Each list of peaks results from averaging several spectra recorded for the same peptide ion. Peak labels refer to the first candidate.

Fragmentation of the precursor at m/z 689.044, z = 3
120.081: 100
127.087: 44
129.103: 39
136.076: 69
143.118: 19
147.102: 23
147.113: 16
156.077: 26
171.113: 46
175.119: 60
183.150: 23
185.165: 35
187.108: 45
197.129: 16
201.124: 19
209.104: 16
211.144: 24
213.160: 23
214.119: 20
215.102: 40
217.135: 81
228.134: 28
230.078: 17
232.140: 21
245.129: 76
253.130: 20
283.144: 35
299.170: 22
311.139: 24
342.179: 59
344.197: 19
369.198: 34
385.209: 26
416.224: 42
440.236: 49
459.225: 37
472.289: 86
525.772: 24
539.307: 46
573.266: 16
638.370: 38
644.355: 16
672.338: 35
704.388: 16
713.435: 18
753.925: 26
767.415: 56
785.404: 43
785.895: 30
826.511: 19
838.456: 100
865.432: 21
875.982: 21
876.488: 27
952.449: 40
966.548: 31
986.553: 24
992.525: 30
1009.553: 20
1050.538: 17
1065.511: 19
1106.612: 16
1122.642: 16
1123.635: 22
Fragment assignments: 120.08: Imm-F; 143.12: a2; 171.11: b2; 175.12: y1; 214.12: int. GGV; 230.08: int. DGG; 232.14: y2; 369.20: y3; 440.24: y4; 539.31: y5; 638.37: y6; 704.39: y14++; 753.93: y15++; 767.42: y7; 838.46: y8; 966.55: y9
Candidates: {"IGVPF[+44.9851]VDGGVIKAEVVAHGR": "99%"}
Formula: C92H149N27O27
Theoretical neutral mass: 2064.1116 Da
Share of listed intensity explained: 31%
Bonds covered: 12 of 19

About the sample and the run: Source organism: Escherichia coli. The data were collected using HCD fragmentation.